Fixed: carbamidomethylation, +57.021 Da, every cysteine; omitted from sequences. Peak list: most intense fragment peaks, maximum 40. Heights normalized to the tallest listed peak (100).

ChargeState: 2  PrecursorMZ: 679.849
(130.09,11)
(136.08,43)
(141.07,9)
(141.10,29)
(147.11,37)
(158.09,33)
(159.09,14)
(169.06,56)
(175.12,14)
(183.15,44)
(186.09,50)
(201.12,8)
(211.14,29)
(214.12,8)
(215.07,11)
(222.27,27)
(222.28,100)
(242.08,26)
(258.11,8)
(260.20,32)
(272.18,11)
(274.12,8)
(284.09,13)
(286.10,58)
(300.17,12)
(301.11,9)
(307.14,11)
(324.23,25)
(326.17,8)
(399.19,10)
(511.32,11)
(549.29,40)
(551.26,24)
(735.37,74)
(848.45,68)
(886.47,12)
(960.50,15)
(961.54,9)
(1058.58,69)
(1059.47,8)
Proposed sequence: NADPILWSSDIK (confidence 0.99)
Backbone bonds with an ion: 8 of 11
Protein match: Heat shock 70 kDa protein 4L (KK1_025965, A0A151SBP1)
Protein positions: 684-695
Organism: Cajanus cajan
Observed mass: 1357.683 Da
Order not shown by the fragments: N1-A2, S8-D10
Marked peaks: 130.09 -> y1-NH3, 147.11 -> y1, 158.09 -> a2, 159.09 -> imm(W), 169.06 -> b2-NH3, 183.15 -> int PI-CO, 186.09 -> b2, 211.14 -> int PI, 260.20 -> y2, 272.18 -> int LW-CO, 284.09 -> b3-NH3, 300.17 -> int LW, 301.11 -> b3, 324.23 -> int PIL, 326.17 -> int DPI, 549.29 -> y5, 735.37 -> y6, 848.45 -> y7, 961.54 -> y8, 1058.58 -> y9

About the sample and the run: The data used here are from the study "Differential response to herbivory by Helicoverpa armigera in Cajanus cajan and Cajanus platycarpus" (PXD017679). The specimen is from Cajanus cajan. Leaf proteomes of pod borer susceptible Cajanus cajan and resistant wild relative Cajanus platycarpus are compared after Helicoverpa armigera herbivory. The design likely includes control and herbivore-fed leaves at time points such as 96 h. Recorded for this sample: material: leaf. The protease here was trypsin. MS used: Q Exactive HF.